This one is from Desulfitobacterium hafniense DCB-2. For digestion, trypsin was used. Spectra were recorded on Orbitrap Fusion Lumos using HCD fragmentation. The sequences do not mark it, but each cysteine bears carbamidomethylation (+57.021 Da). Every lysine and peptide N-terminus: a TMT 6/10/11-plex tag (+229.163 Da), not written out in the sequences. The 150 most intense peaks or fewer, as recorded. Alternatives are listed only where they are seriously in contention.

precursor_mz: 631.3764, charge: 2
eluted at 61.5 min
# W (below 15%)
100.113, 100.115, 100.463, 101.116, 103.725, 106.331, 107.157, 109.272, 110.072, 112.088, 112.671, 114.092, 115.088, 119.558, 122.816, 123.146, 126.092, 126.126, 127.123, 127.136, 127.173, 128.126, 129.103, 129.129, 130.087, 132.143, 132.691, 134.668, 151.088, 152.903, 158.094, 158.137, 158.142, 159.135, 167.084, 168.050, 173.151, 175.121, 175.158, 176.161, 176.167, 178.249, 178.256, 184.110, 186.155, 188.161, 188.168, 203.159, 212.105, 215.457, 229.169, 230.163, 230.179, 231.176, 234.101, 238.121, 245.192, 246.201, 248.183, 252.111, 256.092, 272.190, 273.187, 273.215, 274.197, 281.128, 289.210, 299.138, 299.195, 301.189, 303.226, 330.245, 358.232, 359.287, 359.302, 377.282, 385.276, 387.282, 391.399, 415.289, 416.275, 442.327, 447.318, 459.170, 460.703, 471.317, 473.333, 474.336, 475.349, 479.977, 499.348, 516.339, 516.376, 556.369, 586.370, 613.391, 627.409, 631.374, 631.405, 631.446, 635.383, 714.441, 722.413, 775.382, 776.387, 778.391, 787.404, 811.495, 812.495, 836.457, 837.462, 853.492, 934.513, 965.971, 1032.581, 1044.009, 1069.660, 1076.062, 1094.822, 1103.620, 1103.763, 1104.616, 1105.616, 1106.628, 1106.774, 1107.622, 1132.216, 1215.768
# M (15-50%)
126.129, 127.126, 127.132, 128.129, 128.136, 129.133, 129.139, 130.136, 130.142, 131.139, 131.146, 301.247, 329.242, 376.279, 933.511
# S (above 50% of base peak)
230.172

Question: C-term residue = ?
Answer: K, that is, lysine.

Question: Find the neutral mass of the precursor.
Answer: The neutral mass is 1260.738 Da, from (m/z − 1.00728) × 2.

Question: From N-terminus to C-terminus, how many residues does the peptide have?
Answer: Peptide length = 7 residues.

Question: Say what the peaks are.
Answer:
| m/z | ion |
|---|---|
| 376.279 | y1 |
| 475.349 | y2 |
| 635.383 | y3 |
| 722.413 | y4 |
| 836.457 | y5 |
| 933.511 | y6 |
| 329.242 | b1 |
| 787.404 | b5 |
| 301.247 | a1 |
| 631.374 | parent(2+) |
| 281.128 | internal-PNS-H2O |
| 299.138 | internal-PNS |
| 459.170 | internal-PNSC |
| 230.172 | tag ion |
| 126.126 | tag reporter |
| 126.129 | tag reporter |
| 127.123 | tag reporter |
| 127.126 | tag reporter |
| 127.132 | tag reporter |
| 127.136 | tag reporter |
| 128.126 | tag reporter |
| 128.129 | tag reporter |
| 128.136 | tag reporter |
| 129.129 | tag reporter |
| 129.133 | tag reporter |
| 129.139 | tag reporter |
| 130.136 | tag reporter |
| 130.142 | tag reporter |
| 131.139 | tag reporter |
| 131.146 | tag reporter |
| 132.143 | tag reporter iso1 |
| 231.176 | tag ion iso1 |
| 330.245 | b1 iso1 |
| 377.282 | y1 iso1 |
| 837.462 | y5 iso1 |
| 934.513 | y6 iso1 |

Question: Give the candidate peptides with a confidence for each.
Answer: VPNSCVK
Est. probability: 99%
Other possibilities: none

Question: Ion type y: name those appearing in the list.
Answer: y1, y2, y3, y4, y5 and y6.

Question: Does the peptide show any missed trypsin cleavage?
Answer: None present.

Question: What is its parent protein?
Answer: PhoH family protein (Dhaf_3602, B8FQT2), residues 182 to 188.

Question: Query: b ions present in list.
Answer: b1 and b5.